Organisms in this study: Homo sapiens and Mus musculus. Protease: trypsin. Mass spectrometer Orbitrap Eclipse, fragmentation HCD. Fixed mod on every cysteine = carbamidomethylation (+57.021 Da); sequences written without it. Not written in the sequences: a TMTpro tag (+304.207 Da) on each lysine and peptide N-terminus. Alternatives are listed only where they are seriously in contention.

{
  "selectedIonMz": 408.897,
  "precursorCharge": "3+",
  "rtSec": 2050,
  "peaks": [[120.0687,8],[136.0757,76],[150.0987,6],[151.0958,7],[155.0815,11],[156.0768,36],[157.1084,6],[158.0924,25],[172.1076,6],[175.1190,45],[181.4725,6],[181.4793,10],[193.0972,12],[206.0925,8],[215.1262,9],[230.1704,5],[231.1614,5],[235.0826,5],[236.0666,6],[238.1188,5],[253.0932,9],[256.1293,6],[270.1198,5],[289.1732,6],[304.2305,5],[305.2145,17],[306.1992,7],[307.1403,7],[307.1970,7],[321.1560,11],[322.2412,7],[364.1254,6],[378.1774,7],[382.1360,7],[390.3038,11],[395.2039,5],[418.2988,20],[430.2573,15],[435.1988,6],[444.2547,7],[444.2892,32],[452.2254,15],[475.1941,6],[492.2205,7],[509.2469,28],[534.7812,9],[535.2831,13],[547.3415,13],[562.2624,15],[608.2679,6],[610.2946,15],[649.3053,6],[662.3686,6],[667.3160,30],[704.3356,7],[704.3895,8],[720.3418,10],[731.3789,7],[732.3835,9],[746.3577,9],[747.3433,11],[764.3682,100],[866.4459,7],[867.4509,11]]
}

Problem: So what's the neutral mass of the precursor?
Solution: 1223.669 Da; that is (m/z − 1.00728) times 3.

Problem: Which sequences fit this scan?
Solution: RPGTGGGYR
Estimated confidence: very strong

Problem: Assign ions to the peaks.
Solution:
136.0757  Imm-Y
155.0815  int(PG)
157.1084  y_1-H2O
158.0924  y_1-NH3
175.1190  y_1
231.1614  b_1++
238.1188  int(PGT-H2O)
256.1293  int(PGT)
305.2145  intact tag
321.1560  y_2-NH3
378.1774  y_3-NH3
395.2039  y_3
435.1988  y_4-NH3
444.2547  b_7++
452.2254  y_4
492.2205  y_5-NH3
509.2469  y_5
610.2946  y_6
649.3053  y_7-H2O
667.3160  y_7
746.3577  y_8-H2O
747.3433  y_8-NH3
764.3682  y_8